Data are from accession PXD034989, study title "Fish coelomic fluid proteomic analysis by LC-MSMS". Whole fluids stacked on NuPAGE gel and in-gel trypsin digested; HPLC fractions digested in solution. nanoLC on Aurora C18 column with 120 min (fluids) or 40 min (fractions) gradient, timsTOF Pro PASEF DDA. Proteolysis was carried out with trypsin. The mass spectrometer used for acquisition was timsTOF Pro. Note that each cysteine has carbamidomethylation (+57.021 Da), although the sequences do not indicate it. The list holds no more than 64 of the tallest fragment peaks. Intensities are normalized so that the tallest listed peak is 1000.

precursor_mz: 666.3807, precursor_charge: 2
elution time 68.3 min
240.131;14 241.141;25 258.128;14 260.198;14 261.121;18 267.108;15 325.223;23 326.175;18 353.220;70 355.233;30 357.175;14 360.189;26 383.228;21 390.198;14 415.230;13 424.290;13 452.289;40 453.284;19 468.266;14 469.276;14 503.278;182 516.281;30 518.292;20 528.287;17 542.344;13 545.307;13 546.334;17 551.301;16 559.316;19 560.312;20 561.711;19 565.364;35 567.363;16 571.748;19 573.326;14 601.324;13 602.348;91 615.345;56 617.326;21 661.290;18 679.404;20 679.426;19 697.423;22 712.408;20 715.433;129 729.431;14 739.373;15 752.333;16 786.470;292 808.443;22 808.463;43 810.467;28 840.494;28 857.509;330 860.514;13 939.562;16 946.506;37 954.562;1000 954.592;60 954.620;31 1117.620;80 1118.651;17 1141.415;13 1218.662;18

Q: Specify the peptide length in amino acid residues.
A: Length: 12 residues.

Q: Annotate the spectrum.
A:
| m/z | ion |
|---|---|
| 390.198 | y3 +NEK |
| 503.278 | y4 +L |
| 602.348 | y5 +V |
| 715.433 | y6 +L |
| 786.470 | y7 +A |
| 857.509 | y8 +A |
| 954.562 | y9 +P |
| 1117.620 | y10 +Y |
| 559.316 | y10(2+) |
| 1218.662 | y11 +T |
| 617.326 | b6 |
| 697.423 | y6-H2O |
| 469.276 | y9-NH3(2+) |
| 601.324 | y11-NH3(2+) |
| 360.189 | b3-H2O |
| 528.287 | b5-H2O |
| 712.408 | b7-H2O |
| 261.121 | internal-YP |
| 353.220 | internal-PAAL |
| 355.233 | internal-AALV |
| 357.175 | internal-LNE |

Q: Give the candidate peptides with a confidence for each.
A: LTYPAALVLNEK
Confidence: 0.99

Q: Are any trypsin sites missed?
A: No, none.

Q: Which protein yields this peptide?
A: Cholesteryl ester transfer protein (LOC116048675, A0A8D0B0U5, Sander lucioperca), residues 42 to 53.